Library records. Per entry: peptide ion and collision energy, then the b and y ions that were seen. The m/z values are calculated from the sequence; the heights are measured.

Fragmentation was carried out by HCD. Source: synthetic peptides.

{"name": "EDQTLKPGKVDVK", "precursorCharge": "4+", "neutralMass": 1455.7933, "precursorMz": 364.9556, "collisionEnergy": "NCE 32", "peaks": {"147.113": [60, "y(1)"], "230.642": [2, "y(4)^2"], "246.181": [100, "y(2)"], "248.153": [9, "y(7)^3"], "290.852": [2, "y(8)^3"], "294.689": [1, "y(5)^2"], "323.200": [3, "y(6)^2"], "361.208": [18, "y(3)"], "371.727": [39, "y(7)^2"], "373.135": [1, "b(3)"], "435.774": [9, "y(8)^2"], "443.258": [1, "y(12)^3"], "460.277": [17, "y(4)"], "492.316": [3, "y(9)^2"], "542.840": [2, "y(10)^2"], "588.372": [5, "y(5)"], "645.393": [20, "y(6)"], "742.446": [32, "y(7)"], "870.541": [1, "y(8)"]}}

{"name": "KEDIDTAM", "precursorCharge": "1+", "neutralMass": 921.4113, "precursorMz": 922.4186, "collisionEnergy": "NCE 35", "peaks": {"150.058": [50, "y(1)"], "221.095": [17, "y(2)"], "258.145": [49, "b(2)"], "373.172": [100, "b(3)"], "486.256": [36, "b(4)"], "601.283": [50, "b(5)"]}}

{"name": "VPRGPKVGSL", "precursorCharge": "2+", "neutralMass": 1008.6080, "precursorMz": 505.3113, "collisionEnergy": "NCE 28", "peaks": {"132.102": [39, "y(1)"], "197.128": [5, "b(2)"], "219.134": [38, "y(2)"], "254.156": [12, "b(5)^2"], "276.155": [21, "y(3)"], "318.203": [15, "b(6)^2"], "353.230": [12, "b(3)"], "367.737": [91, "b(7)^2"], "375.224": [15, "y(4)"], "396.248": [52, "b(8)^2"], "407.251": [9, "y(8)^2"], "410.251": [10, "b(4)"], "439.764": [100, "b(9)^2"], "455.777": [85, "y(9)^2"], "635.399": [76, "b(6)"], "657.393": [13, "y(7)"], "734.467": [75, "b(7)"], "791.489": [21, "b(8)"], "813.494": [8, "y(8)"], "910.547": [21, "y(9)"]}}

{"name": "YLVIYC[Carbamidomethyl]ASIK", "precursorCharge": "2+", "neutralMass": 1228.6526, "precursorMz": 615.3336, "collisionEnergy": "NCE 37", "peaks": {"147.113": [10, "y(1)"], "260.197": [7, "y(2)"], "277.155": [100, "b(2)"], "347.229": [19, "y(3)"], "371.184": [1, "y(6)^2"], "376.223": [15, "b(3)"], "418.266": [19, "y(4)"], "427.726": [1, "y(7)^2"], "489.307": [1, "b(4)"], "578.297": [27, "y(5)"], "741.360": [56, "y(6)"], "854.444": [38, "y(7)"], "953.512": [34, "y(8)"], "1066.597": [4, "y(9)"]}}

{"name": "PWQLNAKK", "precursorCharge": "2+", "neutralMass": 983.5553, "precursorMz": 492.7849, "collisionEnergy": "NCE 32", "peaks": {"147.113": [36, "y(1)"], "275.208": [15, "y(2)"], "284.139": [77, "b(2)"], "346.245": [12, "y(3)"], "412.198": [47, "b(3)"], "419.732": [1, "b(7)^2"], "444.259": [20, "y(7)^2"], "460.288": [21, "y(4)"], "525.282": [10, "b(4)"], "573.372": [45, "y(5)"], "639.325": [7, "b(5)"], "701.430": [97, "y(6)"], "710.362": [12, "b(6)"], "838.457": [5, "b(7)"], "887.510": [100, "y(7)"]}}

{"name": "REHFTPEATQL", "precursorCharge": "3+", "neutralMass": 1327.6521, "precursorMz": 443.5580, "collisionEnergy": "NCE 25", "peaks": {"132.102": [75, "y(1)"], "260.160": [9, "y(2)"], "336.167": [17, "b(5)^2"], "384.693": [6, "b(6)^2"], "423.210": [16, "b(3)"], "449.214": [94, "b(7)^2"], "484.733": [100, "b(8)^2"], "535.257": [31, "b(9)^2"], "570.278": [16, "b(4)"], "599.286": [10, "b(10)^2"], "671.326": [82, "b(5)"], "897.421": [10, "b(7)"], "968.458": [13, "b(8)"], "1069.506": [7, "b(9)"]}}

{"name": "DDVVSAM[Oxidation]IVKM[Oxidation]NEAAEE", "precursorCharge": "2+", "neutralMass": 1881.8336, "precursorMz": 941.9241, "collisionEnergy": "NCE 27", "peaks": {"148.060": [10, "y(1)"], "231.061": [11, "b(2)"], "277.103": [26, "y(2)"], "330.130": [100, "b(3)"], "348.140": [22, "y(3)"], "419.177": [15, "y(4)"], "429.198": [28, "b(4)"], "516.230": [9, "b(5)"], "587.267": [12, "b(6)"], "611.296": [8, "b(11)^2"], "668.318": [18, "b(12)^2"], "732.839": [84, "b(13)^2"], "734.303": [24, "b(7)"], "768.358": [31, "b(14)^2"], "803.876": [15, "b(15)^2"], "847.387": [32, "b(8)"], "937.393": [33, "y(8)"], "946.455": [29, "b(9)"], "1036.462": [24, "y(9)"], "1074.550": [3, "b(10)"], "1149.546": [10, "y(10)"], "1221.585": [10, "b(11)"], "1296.581": [9, "y(11)"], "1335.628": [5, "b(12)"], "1454.650": [9, "y(13)"], "1464.671": [8, "b(13)"], "1535.708": [5, "b(14)"]}}

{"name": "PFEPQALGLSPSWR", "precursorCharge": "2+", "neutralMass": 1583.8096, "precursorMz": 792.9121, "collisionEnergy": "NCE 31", "peaks": {"175.119": [11, "y(1)"], "245.128": [63, "b(2)"], "361.198": [2, "y(2)"], "374.171": [63, "b(3)"], "448.230": [2, "y(3)"], "545.283": [21, "y(4)"], "599.282": [6, "b(5)"], "606.330": [46, "y(11)^2"], "632.315": [27, "y(5)"], "670.320": [12, "b(6)"], "670.852": [5, "y(12)^2"], "745.399": [11, "y(6)"], "783.404": [9, "b(7)"], "802.421": [65, "y(7)"], "915.505": [27, "y(8)"], "953.509": [6, "b(9)"], "986.542": [27, "y(9)"], "1114.600": [9, "y(10)"], "1211.653": [100, "y(11)"], "1340.696": [12, "y(12)"], "1487.764": [4, "y(13)"]}}

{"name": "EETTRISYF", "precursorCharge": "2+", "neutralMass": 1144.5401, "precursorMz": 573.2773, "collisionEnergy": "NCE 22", "peaks": {"166.086": [100, "y(1)"], "259.092": [20, "b(2)"], "329.150": [65, "y(2)"], "360.140": [2, "b(3)"], "409.206": [3, "b(7)^2"], "416.182": [13, "y(3)"], "444.235": [6, "y(7)^2"], "461.188": [1, "b(4)"], "490.738": [13, "b(8)^2"], "508.756": [1, "y(8)^2"], "529.266": [8, "y(4)"], "617.289": [7, "b(5)"], "685.367": [12, "y(5)"], "730.373": [13, "b(6)"], "786.414": [14, "y(6)"], "817.405": [28, "b(7)"], "887.462": [48, "y(7)"], "980.468": [33, "b(8)"], "1016.505": [1, "y(8)"]}}